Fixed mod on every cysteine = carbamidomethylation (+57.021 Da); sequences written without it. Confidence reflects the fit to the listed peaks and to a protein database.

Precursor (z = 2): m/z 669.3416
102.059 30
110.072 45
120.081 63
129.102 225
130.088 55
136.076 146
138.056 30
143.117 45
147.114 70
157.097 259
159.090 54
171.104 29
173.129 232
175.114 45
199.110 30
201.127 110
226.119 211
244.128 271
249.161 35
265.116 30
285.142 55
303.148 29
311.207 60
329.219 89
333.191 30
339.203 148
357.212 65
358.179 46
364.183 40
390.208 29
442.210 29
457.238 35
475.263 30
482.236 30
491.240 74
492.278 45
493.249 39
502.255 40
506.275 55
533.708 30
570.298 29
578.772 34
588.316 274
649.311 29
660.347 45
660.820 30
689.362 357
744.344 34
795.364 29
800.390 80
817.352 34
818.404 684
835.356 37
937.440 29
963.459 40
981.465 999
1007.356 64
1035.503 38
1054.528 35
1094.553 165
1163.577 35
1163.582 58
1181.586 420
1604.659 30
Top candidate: GVSLYETPTGWK [near certain]
Elemental formula: C62H92N14O19; Mass error: +1.7 ppm; Matched intensity: 76%; Backbone bonds with an ion: 9 of 11; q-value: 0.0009; Source protein: phosphoglucomutase (alpha-D-glucose-1,6-bisphosphate-dependent) (A0A1Z5LER2); Location: 292-303; Residues whose order the peaks leave open: G1-V2, P8-T9
Labelled peaks: y8 981.47; y7 818.40; y10 1181.59; y6 689.36; y5 588.32; b3 244.13; b2 157.10; a2 129.10; b3-H2O 226.12; y9 1094.55; b4-H2O 339.20; imm(Y) 136.08; a4 329.22; y7-H2O 800.39; y8 2+ 491.24; y1 147.11; b4 357.21; y1-NH3 130.09; imm(W) 159.09; prec-H2O 2+ 660.35; int. SLY 364.18; y8-H2O 963.46; y10-H2O 1163.58; y8-H2O 2+ 482.24; y2 333.19; prec-NH3 2+ 660.82; y3 390.21; int. PTGW 442.21; y5-H2O 570.30; b6 649.31

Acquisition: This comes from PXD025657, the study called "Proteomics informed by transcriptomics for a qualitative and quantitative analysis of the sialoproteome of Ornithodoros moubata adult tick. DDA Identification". Sample from Ornithodoros moubata. Sample details: material: saliva; time: adult. The proteins underwent trypsin digestion. The spectra were recorded on TripleTOF 6600.